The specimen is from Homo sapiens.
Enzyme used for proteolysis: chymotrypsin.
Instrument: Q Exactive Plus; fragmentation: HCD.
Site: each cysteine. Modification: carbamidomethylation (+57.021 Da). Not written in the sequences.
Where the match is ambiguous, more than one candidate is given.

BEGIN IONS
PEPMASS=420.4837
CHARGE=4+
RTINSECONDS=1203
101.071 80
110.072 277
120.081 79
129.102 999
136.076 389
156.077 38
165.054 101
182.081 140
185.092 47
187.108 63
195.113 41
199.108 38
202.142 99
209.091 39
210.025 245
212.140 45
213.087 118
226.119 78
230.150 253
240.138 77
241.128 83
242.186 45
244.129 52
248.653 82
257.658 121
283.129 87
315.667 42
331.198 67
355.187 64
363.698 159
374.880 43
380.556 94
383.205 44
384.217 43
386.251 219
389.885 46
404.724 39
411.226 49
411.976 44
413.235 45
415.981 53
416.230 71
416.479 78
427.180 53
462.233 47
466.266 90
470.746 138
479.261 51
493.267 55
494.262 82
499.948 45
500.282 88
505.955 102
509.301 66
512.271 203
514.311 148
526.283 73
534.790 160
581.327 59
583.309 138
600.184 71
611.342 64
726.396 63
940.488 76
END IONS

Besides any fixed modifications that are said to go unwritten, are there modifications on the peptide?
No, none.

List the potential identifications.
TRKQPDVDKVTKTY
Estimated confidence: confident

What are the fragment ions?
182.081 y1, 283.129 y2, 411.226 y3, 512.271 y4, 611.342 y5, 583.309 y10++, 386.251 b3, 514.311 b4, 257.658 b4++, 726.396 b6, 363.698 b6++, 413.235 b7++, 940.488 b8, 470.746 b8++, 534.790 b9++, 389.885 b10+++, 466.266 b12+++, 499.948 b13+++, 494.262 y4-H2O, 241.128 b2-NH3, 248.653 b4-H2O++, 355.187 b6-NH3++, 404.724 b7-NH3++, 462.233 b8-NH3++, 526.283 b9-NH3++, 415.981 prec-H2O++++, 416.230 prec-NH3++++, 185.092 internal PD-CO, 212.140 internal TK-H2O, 213.087 internal PD, 226.119 internal QP, 230.150 internal TK, 244.129 internal DK, 331.198 internal TKT, 427.180 internal PDVD, 101.071 immonium Q, 136.076 immonium Y, 416.479 prec-NH3++++ isotope

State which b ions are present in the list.
b3, b4, b6, b7, b8, b9, b10, b12 and b13.

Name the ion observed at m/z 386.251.
The peak at m/z 386.251 is b3: the first 3 residues (TRK), charge 1+.

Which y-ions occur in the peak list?
y1, y2, y3, y4, y5 and y10.